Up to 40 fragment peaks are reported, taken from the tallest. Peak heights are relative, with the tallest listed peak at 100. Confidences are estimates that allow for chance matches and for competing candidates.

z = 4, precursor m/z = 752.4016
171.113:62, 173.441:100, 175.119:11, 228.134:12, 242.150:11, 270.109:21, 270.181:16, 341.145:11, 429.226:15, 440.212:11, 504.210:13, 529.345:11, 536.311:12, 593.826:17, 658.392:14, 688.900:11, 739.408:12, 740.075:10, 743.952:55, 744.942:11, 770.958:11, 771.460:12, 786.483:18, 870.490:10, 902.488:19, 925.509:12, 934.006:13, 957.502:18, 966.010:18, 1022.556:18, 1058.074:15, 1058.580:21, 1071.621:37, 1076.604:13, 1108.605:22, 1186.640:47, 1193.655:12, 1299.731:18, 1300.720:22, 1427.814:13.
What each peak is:
- 175.119: y1 +R
- 529.345: y4 +ILQ
- 658.392: y5 +E
- 786.483: y6 +K
- 1071.621: y9 +GID
- 536.311: y9(2+)
- 1186.640: y10 +D
- 593.826: y10(2+)
- 1299.731: y11 +I
- 1427.814: y12 +K
- 770.958: y13(2+) +I
- 966.010: y16(2+) +QM[Oxidation]D
- 1022.556: y17(2+) +I
- 1058.074: y18(2+) +A
- 1108.605: y19(2+) +T
- 739.408: y19(3+)
- 1193.655: y21(2+) +GI
- 171.113: b2 +VA
- 228.134: b3 +G
- 957.502: y16-NH3(2+)
- 1076.604: y19-CH4SO(2+)
- 440.212: b5-H2O
- 242.150: int. IQ
- 504.210: int. IQM[Oxidation]D
- 771.460: y13(2+) iso1
- 1058.580: y18(2+) iso1
Top hit: VAGTEYGITAIQM[Oxidation]DIKIDGIDKEILQR
P(correct): 0.99
Could also be: none
Modifications: oxidation on M13; Theoretical neutral mass: 3005.5743 Da; Error: +1.0 ppm; Explained intensity: 59%; Bonds covered: 16 of 26

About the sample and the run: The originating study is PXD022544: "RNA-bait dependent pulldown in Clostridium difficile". The sample originates from Clostridioides difficile 630. The sample: strain: 630; material: cell lysate; extract: RNA-bait pull-down eluate (streptavidin beads). Protein cleavage by trypsin. Note that the data were acquired on Orbitrap Fusion with HCD fragmentation.